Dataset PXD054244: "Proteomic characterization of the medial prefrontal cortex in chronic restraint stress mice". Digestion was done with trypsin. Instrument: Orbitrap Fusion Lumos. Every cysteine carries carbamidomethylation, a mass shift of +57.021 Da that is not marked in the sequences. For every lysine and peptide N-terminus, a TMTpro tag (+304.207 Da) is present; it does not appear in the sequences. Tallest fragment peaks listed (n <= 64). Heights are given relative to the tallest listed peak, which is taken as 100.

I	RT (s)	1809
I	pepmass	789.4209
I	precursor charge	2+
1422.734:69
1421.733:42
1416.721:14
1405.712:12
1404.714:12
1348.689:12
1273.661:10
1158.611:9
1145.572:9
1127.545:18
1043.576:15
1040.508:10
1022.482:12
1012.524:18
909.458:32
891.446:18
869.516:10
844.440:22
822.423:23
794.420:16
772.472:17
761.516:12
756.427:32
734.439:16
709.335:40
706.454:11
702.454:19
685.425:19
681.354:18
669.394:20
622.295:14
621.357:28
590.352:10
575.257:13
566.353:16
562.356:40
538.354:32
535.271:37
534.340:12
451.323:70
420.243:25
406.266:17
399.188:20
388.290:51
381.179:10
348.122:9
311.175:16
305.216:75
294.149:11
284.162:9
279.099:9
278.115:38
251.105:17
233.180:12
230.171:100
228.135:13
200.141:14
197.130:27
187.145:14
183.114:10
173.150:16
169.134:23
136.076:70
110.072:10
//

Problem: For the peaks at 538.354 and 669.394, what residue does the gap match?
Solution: Difference 131.040, in line with methionine (M) (residue mass 131.040).

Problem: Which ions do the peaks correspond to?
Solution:
mz,ion
451.323,y1+
538.354,y2+
669.394,y3+
756.427,y4+
869.516,y5+
1043.576,y7+
1158.611,y8+
420.243,b1+
535.271,b2+
622.295,b3+
709.335,b4+
822.423,b5+
909.458,b6+
1040.508,b7+
891.446,b6-H2O+
1022.482,b7-H2O+
794.420,a5+
305.216,whole tag

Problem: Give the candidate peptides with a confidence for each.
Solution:
#1 DDSSLSMSK (confident)

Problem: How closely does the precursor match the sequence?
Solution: The calculated value is m/z 789.4205, and the resulting error is +0.6 ppm.